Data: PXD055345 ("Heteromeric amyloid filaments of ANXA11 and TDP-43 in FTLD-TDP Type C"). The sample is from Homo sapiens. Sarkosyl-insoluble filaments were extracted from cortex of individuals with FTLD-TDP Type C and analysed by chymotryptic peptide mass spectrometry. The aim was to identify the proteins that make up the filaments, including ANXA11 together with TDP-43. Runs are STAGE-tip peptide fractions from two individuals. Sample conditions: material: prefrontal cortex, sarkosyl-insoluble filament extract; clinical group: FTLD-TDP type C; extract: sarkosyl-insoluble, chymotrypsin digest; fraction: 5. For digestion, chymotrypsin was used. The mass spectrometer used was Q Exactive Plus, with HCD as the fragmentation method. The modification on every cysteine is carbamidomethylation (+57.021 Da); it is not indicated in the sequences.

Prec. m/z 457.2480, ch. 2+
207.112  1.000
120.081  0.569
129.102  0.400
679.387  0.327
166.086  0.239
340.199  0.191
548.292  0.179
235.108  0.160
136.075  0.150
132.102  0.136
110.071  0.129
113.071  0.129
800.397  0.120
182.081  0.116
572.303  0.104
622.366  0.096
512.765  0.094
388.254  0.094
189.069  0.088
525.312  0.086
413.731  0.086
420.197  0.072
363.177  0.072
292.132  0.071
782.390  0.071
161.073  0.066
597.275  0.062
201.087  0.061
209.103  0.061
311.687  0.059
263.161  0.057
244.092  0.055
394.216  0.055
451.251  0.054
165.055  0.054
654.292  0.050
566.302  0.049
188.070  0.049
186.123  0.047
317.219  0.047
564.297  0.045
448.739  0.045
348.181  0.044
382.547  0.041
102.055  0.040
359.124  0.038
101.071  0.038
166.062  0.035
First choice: SFGPHAGKL (prob. 99%)
Molecular formula: C42H64N12O11
Calculated mass: 912.4818 Da
Error: -0.3 ppm
Intensity explained: 60%
Protein: Large ribosomal subunit protein eL14 (RPL14, P50914)
Precursor neutral mass: 912.481 Da
Order not fixed by the main ion series: none
Peaks accounted for:
- 110.071: imm. H
- 120.081: imm. F
- 132.102: y1
- 186.123: int GK
- 207.112: a2
- 209.103: int HA
- 235.108: b2
- 263.161: y5^2+
- 292.132: b3
- 311.687: y6^2+
- 317.219: y3
- 340.199: y7^2+
- 363.177: int GPHA
- 388.254: y4
- 394.216: int HAGK
- 413.731: y8^2+
- 448.739: precursor-NH3^2+
- 525.312: y5
- 597.275: b6
- 622.366: y6
- 654.292: b7
- 679.387: y7
- 782.390: b8